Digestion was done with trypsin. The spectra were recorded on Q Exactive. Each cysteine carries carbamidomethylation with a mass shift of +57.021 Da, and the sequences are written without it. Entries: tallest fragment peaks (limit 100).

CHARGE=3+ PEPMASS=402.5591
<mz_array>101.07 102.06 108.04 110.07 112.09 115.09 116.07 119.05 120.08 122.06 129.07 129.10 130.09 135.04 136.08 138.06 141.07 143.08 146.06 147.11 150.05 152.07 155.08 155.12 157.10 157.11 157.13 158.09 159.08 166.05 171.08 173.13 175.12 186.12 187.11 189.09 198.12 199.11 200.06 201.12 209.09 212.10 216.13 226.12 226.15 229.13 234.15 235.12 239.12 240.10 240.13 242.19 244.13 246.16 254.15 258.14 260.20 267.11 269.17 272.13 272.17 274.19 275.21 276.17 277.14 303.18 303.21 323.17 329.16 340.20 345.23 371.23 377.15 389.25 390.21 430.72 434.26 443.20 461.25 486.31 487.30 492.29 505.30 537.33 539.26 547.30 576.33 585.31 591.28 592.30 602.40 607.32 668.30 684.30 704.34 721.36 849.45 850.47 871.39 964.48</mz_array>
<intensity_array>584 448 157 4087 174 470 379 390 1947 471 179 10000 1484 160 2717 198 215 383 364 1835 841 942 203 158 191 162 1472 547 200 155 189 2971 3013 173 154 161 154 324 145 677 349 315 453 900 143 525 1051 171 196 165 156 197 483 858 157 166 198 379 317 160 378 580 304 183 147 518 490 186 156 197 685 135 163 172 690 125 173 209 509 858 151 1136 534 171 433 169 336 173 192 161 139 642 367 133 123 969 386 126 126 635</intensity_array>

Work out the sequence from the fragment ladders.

The neutral mass of the precursor (m/z 402.5591, 3+) is 1204.655 Da.

y series, read from the C-terminus, starting from water plus a proton (19.018):
y1 175.12: +156.10 = R
y2 246.16: +71.04 = A
y3 345.23: +99.07 = V
y4 492.29: +147.06 = F
y5 607.32: +115.03 = D
y6 721.36: +114.04 = N
y7 849.45: +128.09 = K
y8 964.48: +115.03 = D
Final y -> MH+: 241.18 = possibly K + L/I

From these steps alone: {241.18}DKNDFVAR.

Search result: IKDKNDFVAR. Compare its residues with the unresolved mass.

241.18 = IK (calculated 241.179)
The peptide's calculated mass is 1204.656 Da.

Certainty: secure
Ion assignments: 112.09: immonium R-NH3, 120.08: immonium F, 157.11: y1-H2O, 158.09: y1-NH3, 175.12: y1, 229.13: y2-NH3, 242.19: b2, 246.16: y2, 345.23: y3, 492.29: y4, 607.32: y5, 704.34: y6-NH3, 721.36: y6, 849.45: y7, 964.48: y8